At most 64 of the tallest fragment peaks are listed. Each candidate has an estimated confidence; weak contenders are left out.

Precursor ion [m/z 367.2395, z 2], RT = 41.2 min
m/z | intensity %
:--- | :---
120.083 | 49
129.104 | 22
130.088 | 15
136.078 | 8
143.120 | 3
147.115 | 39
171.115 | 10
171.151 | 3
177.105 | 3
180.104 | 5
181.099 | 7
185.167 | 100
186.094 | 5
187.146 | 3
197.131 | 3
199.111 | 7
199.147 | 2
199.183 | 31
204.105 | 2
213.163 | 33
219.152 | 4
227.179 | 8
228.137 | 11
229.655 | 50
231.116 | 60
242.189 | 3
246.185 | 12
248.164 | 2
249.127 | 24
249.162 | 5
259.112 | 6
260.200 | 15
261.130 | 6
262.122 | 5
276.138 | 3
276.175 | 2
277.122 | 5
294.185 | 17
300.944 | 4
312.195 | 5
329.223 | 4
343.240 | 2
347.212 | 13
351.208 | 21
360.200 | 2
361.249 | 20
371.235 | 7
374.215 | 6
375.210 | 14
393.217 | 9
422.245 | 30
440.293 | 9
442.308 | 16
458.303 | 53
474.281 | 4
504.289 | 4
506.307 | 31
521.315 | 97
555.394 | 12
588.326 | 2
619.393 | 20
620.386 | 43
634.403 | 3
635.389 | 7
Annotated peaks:
* 185.167 = a(2)
* 521.315 = y(5)
* 120.083 = imm. F
* 620.386 = y(6)
* 147.115 = y(1)
* 213.163 = b(2)
* 422.245 = y(4)
* 129.104 = y(1)-H2O
* 351.208 = y(3)
* 294.185 = y(2)
* 130.088 = y(1)-NH3
* 375.210 = int. VAGF
* 228.137 = int. VAG
* 171.115 = int. VA
* 440.293 = b(5)
* 504.289 = y(5)-NH3
* 276.138 = int. AGF
* 143.120 = int. VA-CO
* 171.151 = int. VV-CO
* 199.147 = int. VV
* 276.175 = y(2)-H2O
Possible peptides:
  IVVAGFK, probability 0.99
Modified residues: none | Molecular formula: C36H60N8O8 | Monoisotopic mass: 732.4534 Da | Precursor mass error: +15.0 ppm | Intensity explained: 51% | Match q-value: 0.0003 | Order taken from the database: none

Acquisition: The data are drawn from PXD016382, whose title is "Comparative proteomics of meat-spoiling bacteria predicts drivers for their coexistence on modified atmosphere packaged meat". Conditions of this sample: material: bacterial cells; medium: meat simulation medium; time: exponential growth phase. Digestion protease: trypsin. Acquisition details: instrument Q Exactive HF-X, fragmentation HCD.